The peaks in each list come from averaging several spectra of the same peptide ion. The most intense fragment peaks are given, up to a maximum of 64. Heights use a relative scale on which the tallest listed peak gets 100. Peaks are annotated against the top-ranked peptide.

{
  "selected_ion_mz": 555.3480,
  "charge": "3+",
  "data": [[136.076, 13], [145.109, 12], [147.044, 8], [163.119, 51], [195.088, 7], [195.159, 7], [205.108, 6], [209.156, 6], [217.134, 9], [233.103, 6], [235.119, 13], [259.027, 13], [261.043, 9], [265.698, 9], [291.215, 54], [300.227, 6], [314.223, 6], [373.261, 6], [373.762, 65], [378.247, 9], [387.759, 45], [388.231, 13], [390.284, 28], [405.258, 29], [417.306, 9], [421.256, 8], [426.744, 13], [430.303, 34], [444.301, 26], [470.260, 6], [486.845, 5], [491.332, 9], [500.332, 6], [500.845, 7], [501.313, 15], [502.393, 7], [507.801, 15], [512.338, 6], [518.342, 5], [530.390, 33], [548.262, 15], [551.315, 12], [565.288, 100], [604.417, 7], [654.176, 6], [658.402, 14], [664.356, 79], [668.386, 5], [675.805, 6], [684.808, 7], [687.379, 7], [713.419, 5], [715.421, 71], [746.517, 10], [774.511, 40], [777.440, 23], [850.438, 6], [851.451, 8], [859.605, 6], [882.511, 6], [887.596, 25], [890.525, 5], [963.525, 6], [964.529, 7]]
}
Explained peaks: 291.215 is y1, 405.258 is y2, 565.288 is y3, 664.356 is y4, 777.440 is y5, 890.525 is y6, 417.306 is b1, 209.156 is b1 2+, 530.390 is b2, 265.698 is b2 2+, 314.223 is b3 2+, 774.511 is b4, 387.759 is b4 2+, 887.596 is b5, 444.301 is b5 2+, 500.845 is b6 2+, 388.231 is y2-NH3, 548.262 is y3-NH3, 502.393 is a2, 746.517 is a4, 859.605 is a5, 145.109 is cleaved tag
Peptide call: [iTRAQ4plex]-K[iTRAQ4plex]IPFIIVC[Carbamidomethyl]NK[iTRAQ4plex] - 99%
Modified residues: an iTRAQ 4-plex tag on the N-terminus, an iTRAQ 4-plex tag on K1, carbamidomethylation on C8 and an iTRAQ 4-plex tag on K10
Molecular formula: C70[13C]9H134N17[15N]3O16S
Theoretical neutral mass: 1663.0220 Da
Share of listed intensity explained: 50%
Bonds covered: 9 of 9
Order not fixed by the main ion series: none

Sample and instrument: Species sampled: Plasmodium falciparum. Fragmented by HCD.